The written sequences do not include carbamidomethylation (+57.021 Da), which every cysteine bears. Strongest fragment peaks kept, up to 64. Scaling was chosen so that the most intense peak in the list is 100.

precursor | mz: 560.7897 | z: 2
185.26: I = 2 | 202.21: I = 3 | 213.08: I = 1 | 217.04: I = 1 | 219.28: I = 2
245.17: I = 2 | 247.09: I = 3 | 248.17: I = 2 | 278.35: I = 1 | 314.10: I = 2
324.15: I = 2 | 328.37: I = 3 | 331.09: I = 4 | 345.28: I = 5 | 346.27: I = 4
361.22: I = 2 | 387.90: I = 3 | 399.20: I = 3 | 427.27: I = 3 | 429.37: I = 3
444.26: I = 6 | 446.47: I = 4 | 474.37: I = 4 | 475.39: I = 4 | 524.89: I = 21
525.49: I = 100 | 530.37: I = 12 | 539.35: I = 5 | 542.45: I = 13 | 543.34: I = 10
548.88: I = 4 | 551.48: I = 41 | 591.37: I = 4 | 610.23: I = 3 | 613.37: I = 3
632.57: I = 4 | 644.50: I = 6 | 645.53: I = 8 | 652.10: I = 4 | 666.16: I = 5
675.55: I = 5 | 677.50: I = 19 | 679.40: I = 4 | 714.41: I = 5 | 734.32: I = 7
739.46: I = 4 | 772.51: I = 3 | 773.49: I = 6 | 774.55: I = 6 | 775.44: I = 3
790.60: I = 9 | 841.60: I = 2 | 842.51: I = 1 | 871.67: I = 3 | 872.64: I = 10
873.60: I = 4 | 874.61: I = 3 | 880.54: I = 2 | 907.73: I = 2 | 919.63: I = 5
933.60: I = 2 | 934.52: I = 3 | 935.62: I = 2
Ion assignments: 551.48 (p-18^2), 677.50 (y5), 530.37 (y4), 790.60 (y6), 444.26 (b4), 773.49 (y6-17), 919.63 (y7), 591.37 (b5), 427.27 (b4-17), 429.37 (y3), 328.37 (y2), 202.21 (b2), 772.51 (y6-18)
Sequence: SNELFTTFR(+6.02) - confident, 99%
Mods: a heavy SILAC label on R9; Molecular formula: C44[13C]6H75N13O16; Theoretical neutral mass: 1119.5656 Da; Mass error: -0.7 ppm; Bond coverage: 6 of 8; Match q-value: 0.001; Protein: Gamma-taxilin (TXLNG, Q9NUQ3); Organism: Homo sapiens; Neutral mass: 1119.565 Da; Order not fixed by the main ion series: S1-N2, F8-R9

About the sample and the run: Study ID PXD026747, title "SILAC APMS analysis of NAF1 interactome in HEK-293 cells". The origin of the sample is Homo sapiens. Experimental condition: strain: Flp-In T-REx 293; material: cells; time: 3 h induction. The digestion used trypsin. Instrument of acquisition: LTQ Orbitrap Elite. Expect fragment mass errors of up to 0.5 m/z.